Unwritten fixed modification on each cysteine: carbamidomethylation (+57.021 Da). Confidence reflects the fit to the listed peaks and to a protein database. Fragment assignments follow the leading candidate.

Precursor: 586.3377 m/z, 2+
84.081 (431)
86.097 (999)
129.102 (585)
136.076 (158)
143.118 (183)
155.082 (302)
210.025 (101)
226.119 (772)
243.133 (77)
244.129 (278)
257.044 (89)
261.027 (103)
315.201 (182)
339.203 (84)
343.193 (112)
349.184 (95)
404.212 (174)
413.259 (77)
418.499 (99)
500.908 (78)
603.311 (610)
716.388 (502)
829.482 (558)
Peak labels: 404.212 -> y4; 603.311 -> y6; 716.388 -> y7; 829.482 -> y8; 244.129 -> b3; 343.193 -> b4; 129.102 -> y1-H2O; 155.082 -> b2-H2O; 226.119 -> b3-H2O; 315.201 -> a4; 84.081 -> K-NH3 immonium; 86.097 -> L/I immonium
Hits:
  ATAVLLAQEGAK (0.90)
Mods: none
Elemental formula: C51H90N14O17
Explained intensity: 83%
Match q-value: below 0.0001
Source protein: DeHydrogenases, Short chain (dhs-14, Q9N5G3)
Residues: 21-32
Taxon: Caenorhabditis elegans
Neutral mass: 1170.661 Da

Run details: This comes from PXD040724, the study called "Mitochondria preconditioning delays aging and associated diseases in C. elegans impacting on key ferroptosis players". The sample comes from Caenorhabditis elegans. Conditions of this sample: material: whole worms; extract: tryptic digest of worm lysate. enzyme=trypsin. These spectra were measured on Q Exactive.